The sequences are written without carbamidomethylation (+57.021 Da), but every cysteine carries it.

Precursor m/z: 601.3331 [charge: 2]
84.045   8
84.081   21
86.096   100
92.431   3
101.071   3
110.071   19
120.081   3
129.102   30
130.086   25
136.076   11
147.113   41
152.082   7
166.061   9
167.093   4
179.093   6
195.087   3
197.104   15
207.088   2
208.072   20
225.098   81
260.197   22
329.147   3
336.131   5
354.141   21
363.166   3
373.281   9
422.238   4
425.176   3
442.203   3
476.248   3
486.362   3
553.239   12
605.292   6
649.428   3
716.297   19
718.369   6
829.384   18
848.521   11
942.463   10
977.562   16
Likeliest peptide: SHEAQYLIIK
Probability: 50%
Not ruled out: SHEAQYLLIK 50%
Annotated peaks under the best match: y1+ 147.113, y2+ 260.197, y3+ 373.281, y4+ 486.362, y5+ 649.428, y7+ 848.521, y8+ 977.562, b2+ 225.098, b3+ 354.141, b4+ 425.176, b5+ 553.239, b6+ 716.297, b7+ 829.384, b8+ 942.463, y1-H2O+ 129.102, y1-NH3+ 130.086, b2-H2O+ 207.088, b3-H2O+ 336.131, a2+ 197.104, internal-EAQ 329.147, internal-AQY 363.166, internal-AQYL 476.248, E-H2O immonium 84.045, K-NH3 immonium 84.081, L/I immonium 86.096, Q immonium 101.071, H immonium 110.071, Y immonium 136.076

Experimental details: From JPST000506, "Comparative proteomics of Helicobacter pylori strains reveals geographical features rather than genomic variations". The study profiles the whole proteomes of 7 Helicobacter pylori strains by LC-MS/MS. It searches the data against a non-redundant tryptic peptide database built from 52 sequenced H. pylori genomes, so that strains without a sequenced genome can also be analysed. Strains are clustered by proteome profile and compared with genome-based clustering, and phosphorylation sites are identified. The sample: organism: Helicobacter pylori. Protein cleavage by trypsin.